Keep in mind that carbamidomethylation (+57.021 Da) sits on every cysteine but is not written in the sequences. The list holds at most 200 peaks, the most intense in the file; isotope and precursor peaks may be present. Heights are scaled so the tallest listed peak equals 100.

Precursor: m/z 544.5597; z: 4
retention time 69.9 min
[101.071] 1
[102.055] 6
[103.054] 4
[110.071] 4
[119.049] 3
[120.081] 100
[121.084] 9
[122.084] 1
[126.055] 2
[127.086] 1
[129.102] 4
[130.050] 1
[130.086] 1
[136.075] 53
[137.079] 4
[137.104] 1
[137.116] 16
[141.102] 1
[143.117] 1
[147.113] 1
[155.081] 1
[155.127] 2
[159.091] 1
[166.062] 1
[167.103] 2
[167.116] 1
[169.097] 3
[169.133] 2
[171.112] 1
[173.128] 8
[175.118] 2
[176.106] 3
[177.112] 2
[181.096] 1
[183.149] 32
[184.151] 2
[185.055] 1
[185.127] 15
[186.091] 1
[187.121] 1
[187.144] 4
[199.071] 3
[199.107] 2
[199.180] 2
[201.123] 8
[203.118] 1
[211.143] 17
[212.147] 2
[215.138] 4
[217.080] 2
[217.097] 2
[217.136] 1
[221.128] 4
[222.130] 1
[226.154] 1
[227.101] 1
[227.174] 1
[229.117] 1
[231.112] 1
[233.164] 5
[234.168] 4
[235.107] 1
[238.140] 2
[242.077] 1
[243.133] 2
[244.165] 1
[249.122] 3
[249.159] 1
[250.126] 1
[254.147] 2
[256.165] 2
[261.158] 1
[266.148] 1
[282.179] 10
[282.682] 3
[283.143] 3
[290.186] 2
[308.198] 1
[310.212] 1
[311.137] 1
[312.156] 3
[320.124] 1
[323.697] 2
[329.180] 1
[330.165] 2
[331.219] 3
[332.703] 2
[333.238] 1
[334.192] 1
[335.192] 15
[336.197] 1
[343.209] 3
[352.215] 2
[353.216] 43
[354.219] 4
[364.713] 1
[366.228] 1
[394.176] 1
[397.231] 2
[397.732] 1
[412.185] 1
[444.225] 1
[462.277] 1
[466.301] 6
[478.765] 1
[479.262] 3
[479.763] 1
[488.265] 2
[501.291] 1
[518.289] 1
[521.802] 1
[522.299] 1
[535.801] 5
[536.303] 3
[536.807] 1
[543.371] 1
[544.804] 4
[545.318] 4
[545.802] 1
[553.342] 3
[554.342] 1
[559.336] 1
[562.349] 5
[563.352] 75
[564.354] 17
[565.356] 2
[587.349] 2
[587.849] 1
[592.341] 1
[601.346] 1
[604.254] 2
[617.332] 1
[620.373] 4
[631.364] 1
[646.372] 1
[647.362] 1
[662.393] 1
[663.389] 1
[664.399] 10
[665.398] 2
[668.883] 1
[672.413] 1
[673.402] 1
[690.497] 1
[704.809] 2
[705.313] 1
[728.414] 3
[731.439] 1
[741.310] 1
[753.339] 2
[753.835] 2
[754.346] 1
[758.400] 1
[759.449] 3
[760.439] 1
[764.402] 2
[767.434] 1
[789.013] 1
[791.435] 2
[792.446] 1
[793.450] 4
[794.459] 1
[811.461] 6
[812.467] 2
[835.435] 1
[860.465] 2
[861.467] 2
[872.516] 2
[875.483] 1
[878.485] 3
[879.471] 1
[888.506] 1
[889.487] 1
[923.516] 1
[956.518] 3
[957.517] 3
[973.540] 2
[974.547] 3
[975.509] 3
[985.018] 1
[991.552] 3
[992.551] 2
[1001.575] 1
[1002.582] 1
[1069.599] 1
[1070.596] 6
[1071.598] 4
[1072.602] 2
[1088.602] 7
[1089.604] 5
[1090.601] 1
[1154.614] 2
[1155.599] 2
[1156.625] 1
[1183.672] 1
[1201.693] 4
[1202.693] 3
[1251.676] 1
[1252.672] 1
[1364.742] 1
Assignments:
185.13,y1 +R[Label:13C(6)15N(4)]
256.17,y2 +A
353.22,y3 +P
466.30,y4 +I
563.35,y5 +P
282.18,y5^2
664.40,y6 +T
332.70,y6^2
811.46,y7 +F
211.14,b2 +LP
308.20,b3 +P
672.41,b6 +K[Label:13C(6)15N(2)]VE
759.45,b7 +S
1001.58,b9 +LE
501.29,b9^2
1088.60,b10 +S
1201.69,b11 +L
601.35,b11^2
1364.74,b12 +Y
167.12,y1-H2O
323.70,y6-H2O^2
793.45,y7-H2O
397.23,y7-H2O^2
956.52,y8-H2O
478.77,y8-H2O^2
1069.60,y9-H2O
1156.63,y10-H2O
290.19,b3-H2O
1070.60,b10-H2O
535.80,b10-H2O^2
1183.67,b11-H2O
592.34,b11-H2O^2
183.15,a2
141.10,int PA-CO
169.10,int PA
171.11,int TP-CO
173.13,int SL-CO
181.10,int TP-H2O
199.07,int ES-H2O
199.11,int TP
201.12,int SL
215.14,int LE-CO
217.08,int ES
221.13,int FT-CO
229.12,int VE
231.11,int FT-H2O
234.17,int PK[Label:13C(6)15N(2)]
243.13,int LE
249.12,int FT
283.14,int YF-CO
311.14,int YF
312.16,int ESL-H2O
330.17,int ESL
331.22,int PPK[Label:13C(6)15N(2)]
333.24,int PK[Label:13C(6)15N(2)]V
394.18,int YFT-H2O
412.19,int YFT
462.28,int PK[Label:13C(6)15N(2)]VE
662.39,int PK[Label:13C(6)15N(2)]VESL
102.06,imm. E
120.08,imm. F
136.08,imm. Y
121.08,imm. F isotope
137.08,imm. Y isotope
184.15,a2 isotope
212.15,b2 isotope
222.13,int FT-CO isotope
250.13,int FT isotope
282.68,y5^2 isotope
354.22,y3 isotope
397.73,y7-H2O^2 isotope
536.30,b10-H2O^2 isotope
536.81,b10-H2O^2 2nd isotope
564.35,y5 isotope
565.36,y5 2nd isotope
665.40,y6 isotope
794.46,y7-H2O isotope
812.47,y7 isotope
957.52,y8-H2O isotope
1002.58,b9 isotope
1071.60,b10-H2O isotope
1072.60,b10-H2O 2nd isotope
1089.60,b10 isotope
1090.60,b10 2nd isotope
1202.69,b11 isotope
Peptide: LPPK[Label:13C(6)15N(2)]VESLESLYFTPIPAR[Label:13C(6)15N(4)] - confident
Modifications: a heavy SILAC label on K4 and a heavy SILAC label on R19 | Calculated monoisotopic mass: 2174.2106 Da | Precursor error: -0.4 ppm | Intensity explained: 74% | Bond coverage: 14 of 18 | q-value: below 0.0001 | Species: Homo sapiens | Order not shown by the fragments: L1-P2, K4-E6, L8-E9

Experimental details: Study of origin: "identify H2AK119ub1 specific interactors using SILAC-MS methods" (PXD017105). Source species: Homo sapiens. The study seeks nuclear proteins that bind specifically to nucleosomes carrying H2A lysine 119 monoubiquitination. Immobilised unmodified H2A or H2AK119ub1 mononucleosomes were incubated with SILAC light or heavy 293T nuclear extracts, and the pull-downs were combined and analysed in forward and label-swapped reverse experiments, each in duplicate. Recorded for this sample: strain: HEK293T; material: nuclear extract pull-down; extract: mononucleosome pull-down, in-gel digest; bait: H2AK119ub1 mononucleosome and unmodified H2A mononucleosome mixed. Proteins were digested with trypsin. How were the spectra acquired? On Q Exactive, using HCD.